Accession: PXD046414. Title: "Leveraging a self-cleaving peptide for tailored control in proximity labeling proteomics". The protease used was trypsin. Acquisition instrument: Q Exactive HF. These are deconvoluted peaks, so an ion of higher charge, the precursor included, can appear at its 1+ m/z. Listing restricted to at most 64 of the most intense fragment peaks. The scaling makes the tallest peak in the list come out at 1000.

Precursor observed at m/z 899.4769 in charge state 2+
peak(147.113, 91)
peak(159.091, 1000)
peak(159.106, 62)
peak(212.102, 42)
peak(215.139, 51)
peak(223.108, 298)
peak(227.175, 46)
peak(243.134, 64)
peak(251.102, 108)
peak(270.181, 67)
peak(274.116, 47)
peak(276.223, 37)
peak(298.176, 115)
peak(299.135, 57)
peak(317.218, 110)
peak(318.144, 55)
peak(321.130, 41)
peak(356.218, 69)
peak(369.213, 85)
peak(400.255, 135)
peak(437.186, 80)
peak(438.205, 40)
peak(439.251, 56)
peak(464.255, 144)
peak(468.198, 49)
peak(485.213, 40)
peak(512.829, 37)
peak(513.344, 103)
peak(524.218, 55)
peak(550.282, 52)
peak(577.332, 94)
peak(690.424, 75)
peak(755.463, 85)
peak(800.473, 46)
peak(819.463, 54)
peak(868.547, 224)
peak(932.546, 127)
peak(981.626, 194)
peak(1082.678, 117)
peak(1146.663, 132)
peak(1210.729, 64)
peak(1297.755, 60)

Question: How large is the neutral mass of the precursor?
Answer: 1796.939 Da [(m/z − 1.00728) × 2].

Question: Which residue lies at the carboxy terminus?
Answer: Lysine, i.e. K.

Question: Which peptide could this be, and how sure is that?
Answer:
  SYWSQTILEILM(+15.99)GLK: 99%

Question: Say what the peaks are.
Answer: 147.113 [y(1)], 159.091 [immonium W], 215.139 [TI internal], 223.108 [a(2)], 227.175 [IL internal], 243.134 [LE internal], 251.102 [b(2)], 274.116 [WS internal], 317.218 [y(3)], 356.218 [ILE internal], 400.255 [y(4)-CH4SO], 437.186 [b(3)], 464.255 [y(4)], 524.218 [b(4)], 577.332 [y(5)], 690.424 [y(6)], 755.463 [y(7)-CH4SO], 819.463 [y(7)], 868.547 [y(8)-CH4SO], 932.546 [y(8)], 981.626 [y(9)-CH4SO], 1082.678 [y(10)-CH4SO], 1146.663 [y(10)]